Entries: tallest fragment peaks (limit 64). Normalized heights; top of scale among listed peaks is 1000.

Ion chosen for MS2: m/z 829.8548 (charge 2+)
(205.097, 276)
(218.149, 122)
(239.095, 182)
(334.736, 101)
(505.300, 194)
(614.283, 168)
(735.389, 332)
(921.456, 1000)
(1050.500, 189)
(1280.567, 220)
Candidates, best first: {"FGSSDDEGETETSVAK": "90%"}
Modified residues: none
Formula: C67H103N17O32
Calculated monoisotopic mass: 1657.6955 Da
Mass error: -0.3 ppm
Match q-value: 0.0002
Protein: Uncharacterized protein ZC262.2 (ZC262.2, P34594)
Residues: 7-22
Precursor neutral mass: 1657.695 Da
Fragment matches:
(205.097, 276) b2+
(218.149, 122) y2+
(239.095, 182) ?
(334.736, 101) ?
(505.300, 194) y5+
(614.283, 168) ?
(735.389, 332) y7+
(921.456, 1000) y9+
(1050.500, 189) y10+
(1280.567, 220) y12+

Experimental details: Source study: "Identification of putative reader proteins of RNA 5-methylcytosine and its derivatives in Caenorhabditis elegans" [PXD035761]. Source species: Caenorhabditis elegans. Experimental condition: material: whole worm lysate, RNA bait pulldown; time: gravid adult; medium: NGM plates with E. coli HB101. enzyme=trypsin. Which instrument? Q Exactive. Fragment m/z values are singly charged equivalents where a charge could be assigned, and as recorded otherwise.